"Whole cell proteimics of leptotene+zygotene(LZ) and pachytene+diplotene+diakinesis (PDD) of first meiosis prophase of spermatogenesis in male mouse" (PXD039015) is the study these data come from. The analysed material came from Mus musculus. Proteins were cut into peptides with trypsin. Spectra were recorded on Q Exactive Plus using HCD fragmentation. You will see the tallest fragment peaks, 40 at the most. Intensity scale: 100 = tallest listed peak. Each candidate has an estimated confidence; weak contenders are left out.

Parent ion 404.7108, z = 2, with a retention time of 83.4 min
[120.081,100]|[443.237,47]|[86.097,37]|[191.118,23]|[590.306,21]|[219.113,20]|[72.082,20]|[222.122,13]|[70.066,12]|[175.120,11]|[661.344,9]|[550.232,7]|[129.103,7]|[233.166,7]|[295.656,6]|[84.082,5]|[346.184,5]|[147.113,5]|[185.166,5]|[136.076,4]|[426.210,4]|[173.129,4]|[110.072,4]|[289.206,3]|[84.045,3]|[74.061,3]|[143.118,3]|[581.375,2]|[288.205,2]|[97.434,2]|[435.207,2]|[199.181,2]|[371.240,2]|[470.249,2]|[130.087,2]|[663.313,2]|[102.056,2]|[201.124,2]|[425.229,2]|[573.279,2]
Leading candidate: FAFPNGR
Posterior probability: 0.99
PTMs: none; Molecular formula: C38H53N11O9; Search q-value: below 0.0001; Residues the ladder does not order: N5-G6
Fragment assignments:
[120.081,100] "immonium F"|[443.237,47] "y4"|[86.097,37] "?"|[191.118,23] "a2"|[590.306,21] "y5"|[219.113,20] "b2"|[72.082,20] "?"|[222.122,13] "y4++"|[70.066,12] "immonium P"|[175.120,11] "y1"|[661.344,9] "y6"|[550.232,7] "?"|[129.103,7] "?"|[233.166,7] "?"|[295.656,6] "y5++"|[84.082,5] "?"|[346.184,5] "y3"|[147.113,5] "?"|[185.166,5] "?"|[136.076,4] "?"|[426.210,4] "y4-NH3"|[173.129,4] "?"|[110.072,4] "?"|[289.206,3] "?"|[84.045,3] "?"|[74.061,3] "?"|[143.118,3] "?"|[581.375,2] "?"|[288.205,2] "?"|[97.434,2] "?"|[435.207,2] "?"|[199.181,2] "?"|[371.240,2] "?"|[470.249,2] "?"|[130.087,2] "?"|[663.313,2] "?"|[102.056,2] "?"|[201.124,2] "?"|[425.229,2] "y4-H2O"|[573.279,2] "y5-NH3"